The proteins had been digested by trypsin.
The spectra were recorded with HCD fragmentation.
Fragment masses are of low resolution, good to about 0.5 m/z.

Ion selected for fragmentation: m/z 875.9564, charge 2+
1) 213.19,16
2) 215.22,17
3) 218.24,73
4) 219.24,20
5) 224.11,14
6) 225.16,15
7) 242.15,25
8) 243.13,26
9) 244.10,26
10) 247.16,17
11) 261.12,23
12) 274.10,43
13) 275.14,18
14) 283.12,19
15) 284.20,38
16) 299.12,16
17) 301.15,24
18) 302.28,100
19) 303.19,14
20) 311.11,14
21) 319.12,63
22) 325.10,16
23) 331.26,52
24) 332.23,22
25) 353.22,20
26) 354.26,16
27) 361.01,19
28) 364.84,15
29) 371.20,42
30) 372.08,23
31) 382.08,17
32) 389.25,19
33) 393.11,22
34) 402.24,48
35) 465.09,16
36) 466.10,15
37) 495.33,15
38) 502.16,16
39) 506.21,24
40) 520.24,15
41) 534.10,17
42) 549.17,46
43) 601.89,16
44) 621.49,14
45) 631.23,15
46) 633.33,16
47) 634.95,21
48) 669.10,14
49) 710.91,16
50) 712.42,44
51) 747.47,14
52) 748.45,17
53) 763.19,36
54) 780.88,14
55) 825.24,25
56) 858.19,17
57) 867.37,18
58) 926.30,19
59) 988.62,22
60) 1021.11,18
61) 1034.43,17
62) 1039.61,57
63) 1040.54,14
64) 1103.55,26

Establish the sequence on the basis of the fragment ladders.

With m/z 875.9564 and charge 2+, the precursor has a neutral mass of 1749.898 Da.

y series, reading in from the C-terminus, initial value water plus a proton (19.018):
y2 218.24: +199.22 = a gap that may be A + K/Q (this step gives no order)
y3 331.26: +113.02 = L/I
y4 402.24: +70.98 = A
y5 549.17: +146.93 = F
y6 712.42: +163.25 = Y
y8 988.62: +276.20 = a gap that may be E + F, or E + M(+15.99), or L/I + Y (this step gives no order)
y9 1103.55: +114.93 = D
From the last y ion to the whole peptide (MH+): 647.36 = an unassigned stretch

The b series is read from the N-terminus and starts from a proton (1.007):
b2 242.15: +241.14 = a gap that may be K/Q + L/I (this step gives no order)
b3 371.20: +129.05 = E
b4 534.10: +162.90 = Y
b6 763.19: +229.09 = a gap that may be D + N, or K/Q + T (this step gives no order)
b7 926.30: +163.11 = Y
b8 1039.61: +113.31 = L/I

The complement of y 1103.55 lies 114.26 from b 534.10: N

Sequence with mass gaps: {241.14}EYNDYLYFAL{199.22}. L is written for L/I.

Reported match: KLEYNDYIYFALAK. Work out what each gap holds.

Gap 241.14 -> KL (241.179)
Gap 199.22 -> AK (199.132)
Calculated mass 1749.898 Da; observed 1749.898 Da.

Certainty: 99%
Fragment assignments: 218.24 [y2], 1039.61 [b8], 331.26 [y3], 402.24 [y4], 549.17 [y5], 712.42 [y6], 371.20 [b3], 763.19 [b6], 1103.55 [y9], 242.15 [b2], 506.21 [a4], 988.62 [y8], 353.22 [b3-H2O], 926.30 [b7], 534.10 [b4], 225.16 [b2-NH3], 631.23 [b5-NH3], 1040.54 [b8 iso1], 224.11 [b2-H2O]